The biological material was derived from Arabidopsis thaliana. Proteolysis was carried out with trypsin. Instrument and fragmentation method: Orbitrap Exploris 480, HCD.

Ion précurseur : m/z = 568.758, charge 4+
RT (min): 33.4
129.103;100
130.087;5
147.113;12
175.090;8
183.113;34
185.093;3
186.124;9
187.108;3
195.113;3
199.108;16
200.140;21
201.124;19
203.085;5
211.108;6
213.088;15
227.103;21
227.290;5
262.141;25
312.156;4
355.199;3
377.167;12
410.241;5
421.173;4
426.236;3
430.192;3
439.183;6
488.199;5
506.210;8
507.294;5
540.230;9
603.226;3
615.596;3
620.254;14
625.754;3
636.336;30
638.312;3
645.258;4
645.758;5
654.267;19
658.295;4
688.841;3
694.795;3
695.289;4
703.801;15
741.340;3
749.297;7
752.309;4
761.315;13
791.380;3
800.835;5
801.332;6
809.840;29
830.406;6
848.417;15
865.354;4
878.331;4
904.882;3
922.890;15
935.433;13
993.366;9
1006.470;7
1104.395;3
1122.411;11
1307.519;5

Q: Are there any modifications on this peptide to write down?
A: None.

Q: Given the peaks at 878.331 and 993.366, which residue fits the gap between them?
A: Peak-to-peak difference 115.035; matches aspartate (D), residue mass 115.027.

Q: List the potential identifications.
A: EVAKPEPDVGKEDEENEDDK - high

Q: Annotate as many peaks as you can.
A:
mz,ion
147.113,y1
262.141,y2
377.167,y3
506.210,y4
620.254,y5
749.297,y6
878.331,y7
993.366,y8
1122.411,y9
625.754,y10++
1307.519,y11
654.267,y11++
703.801,y12++
761.315,y13++
809.840,y14++
540.230,y14+++
922.890,y16++
615.596,y16+++
658.295,y17+++
129.103,y1-H2O
130.087,y1-NH3
488.199,y4-H2O
603.226,y5-NH3
1104.395,y9-H2O
645.258,y11-H2O++
645.758,y11-NH3++
694.795,y12-H2O++
695.289,y12-NH3++
752.309,y13-H2O++
800.835,y14-H2O++
801.332,y14-NH3++
865.354,y15-H2O++
211.108,b2-H2O
410.241,b4-H2O
507.294,b5-H2O
636.336,b6-H2O
848.417,b8-H2O
688.841,b13-H2O++
201.124,a2
185.093,int PD-CO
186.124,int GK
199.108,int PE-CO
200.140,int AK
213.088,int PD
227.103,int PE
312.156,int PDV
355.199,int KPE
426.236,int AKPE
430.192,int GKED
439.183,int PEPD

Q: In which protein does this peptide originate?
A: Putative rRNA methyltransferase (AT9943_LOCUS16665, A0A7G2F2G4), residues 350 to 369 (shared; other genes: 6).

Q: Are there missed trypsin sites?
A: 1 found, after K11.

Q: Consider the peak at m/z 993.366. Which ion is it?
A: You are looking at y8 at m/z 993.366, which corresponds to the last 8 residues (DEENEDDK), charge 1+.

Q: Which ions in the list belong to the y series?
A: y1, y2, y3, y4, y5, y6, y7, y8, y9, y10, y11, y12, y13, y14, y16 and y17.